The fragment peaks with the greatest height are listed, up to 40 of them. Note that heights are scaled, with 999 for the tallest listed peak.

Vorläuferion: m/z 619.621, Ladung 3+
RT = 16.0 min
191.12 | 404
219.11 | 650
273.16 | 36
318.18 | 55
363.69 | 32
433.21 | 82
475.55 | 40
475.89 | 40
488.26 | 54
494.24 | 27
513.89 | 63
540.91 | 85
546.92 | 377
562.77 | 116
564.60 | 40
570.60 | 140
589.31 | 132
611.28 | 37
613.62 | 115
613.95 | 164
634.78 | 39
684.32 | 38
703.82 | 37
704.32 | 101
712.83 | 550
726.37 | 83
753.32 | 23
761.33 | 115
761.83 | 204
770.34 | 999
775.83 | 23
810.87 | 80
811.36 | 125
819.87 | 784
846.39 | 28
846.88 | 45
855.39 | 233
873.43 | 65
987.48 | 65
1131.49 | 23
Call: FAVN(+0.98)GENHNFHTANQR (almost certain)
Modifications: deamidation on N4
Calculated monoisotopic mass: 1855.8350 Da
Matched intensity: 95%
Cleavages seen: 11 of 15
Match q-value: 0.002
Taxon: Mus musculus
Neutral mass: 1855.841 Da
Fragment ions:
- a2, 191.12
- b2, 219.11
- b3, 318.18
- y6²⁺, 363.69
- b4, 433.21
- y4, 488.26
- y8²⁺, 494.24
- y13³⁺, 513.89
- y14³⁺, 546.92
- y9²⁺, 562.77
- y15³⁺, 570.60
- y5, 589.31
- y10-NH3²⁺, 611.28
- precursor-H2O³⁺, 613.62
- precursor-NH3³⁺, 613.95
- b11²⁺, 634.78
- y11²⁺, 684.32
- y12-H2O²⁺, 703.82
- y12-NH3²⁺, 704.32
- y12²⁺, 712.83
- y6, 726.37
- y13-H2O²⁺, 761.33
- y13-NH3²⁺, 761.83
- y13²⁺, 770.34
- y14-H2O²⁺, 810.87
- y14-NH3²⁺, 811.36
- y14²⁺, 819.87
- y15-H2O²⁺, 846.39
- y15-NH3²⁺, 846.88
- y15²⁺, 855.39
- y7, 873.43
- y8, 987.48
- b10, 1131.49

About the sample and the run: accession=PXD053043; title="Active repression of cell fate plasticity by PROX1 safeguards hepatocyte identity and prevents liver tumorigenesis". The sample material stems from Mus musculus. Experimental condition: strain: C57BL/6N; extract: nuclear lysate immunoprecipitation. Proteolysis: trypsin. MS2 spectra: HCD, acquired on Orbitrap Exploris 480.